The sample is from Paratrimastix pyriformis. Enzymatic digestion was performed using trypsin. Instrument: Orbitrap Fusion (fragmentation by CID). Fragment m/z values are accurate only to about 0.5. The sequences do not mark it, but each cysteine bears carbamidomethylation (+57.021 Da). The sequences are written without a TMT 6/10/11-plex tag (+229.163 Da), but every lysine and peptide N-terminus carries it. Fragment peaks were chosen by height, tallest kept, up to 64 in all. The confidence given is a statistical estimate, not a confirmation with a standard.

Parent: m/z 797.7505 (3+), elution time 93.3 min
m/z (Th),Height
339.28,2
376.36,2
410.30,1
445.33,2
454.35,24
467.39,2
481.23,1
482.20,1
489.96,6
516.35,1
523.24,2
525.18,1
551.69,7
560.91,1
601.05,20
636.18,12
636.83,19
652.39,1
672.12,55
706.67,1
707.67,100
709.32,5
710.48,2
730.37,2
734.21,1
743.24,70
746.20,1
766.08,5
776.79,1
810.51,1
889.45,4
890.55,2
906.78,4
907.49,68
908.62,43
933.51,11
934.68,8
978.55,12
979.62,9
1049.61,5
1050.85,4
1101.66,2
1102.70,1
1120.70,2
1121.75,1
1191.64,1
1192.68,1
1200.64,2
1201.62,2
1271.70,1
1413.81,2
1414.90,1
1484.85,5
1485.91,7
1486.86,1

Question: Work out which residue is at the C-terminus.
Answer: Lysine, K.

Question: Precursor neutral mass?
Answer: In daltons, 2390.230, from (m/z − 1.00728) × 3.

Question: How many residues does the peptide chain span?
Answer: Residues: 22.

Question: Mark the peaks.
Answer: [(339.28, "b5²⁺"), (454.35, "y6²⁺"), (489.96, "y7²⁺"), (523.24, "y2"), (601.05, "b12²⁺"), (636.18, "b13²⁺"), (672.12, "b14²⁺"), (707.67, "b15²⁺"), (709.32, "y4"), (710.48, "y4 iso1"), (743.24, "b16²⁺"), (889.45, "y6-H2O"), (890.55, "y6-H2O iso1"), (907.49, "y6"), (908.62, "y6 iso1"), (933.51, "b9"), (934.68, "b9 iso1"), (978.55, "y7"), (979.62, "y7 iso1"), (1049.61, "y8"), (1200.64, "b12"), (1201.62, "b12 iso1"), (1271.70, "b13"), (1413.81, "b15"), (1414.90, "b15 iso1"), (1484.85, "b16")]

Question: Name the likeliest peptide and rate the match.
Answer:
1. GGFGEGAGAPAVAAAAPTGEM[Oxidation]K: confident

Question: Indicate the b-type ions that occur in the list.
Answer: b5, b9, b12, b13, b14, b15 and b16.

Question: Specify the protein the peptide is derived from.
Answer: NAD(P) transhydrogenase, mitochondrial (PAPYR_8461, B0F474), residues 306 to 327.

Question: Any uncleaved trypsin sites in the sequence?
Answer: No missed cleavages.

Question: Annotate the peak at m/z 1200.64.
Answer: The peak at m/z 1200.64 belongs to b12, i.e. the first 12 residues (GGFGEGAGAPAV), charge 1+.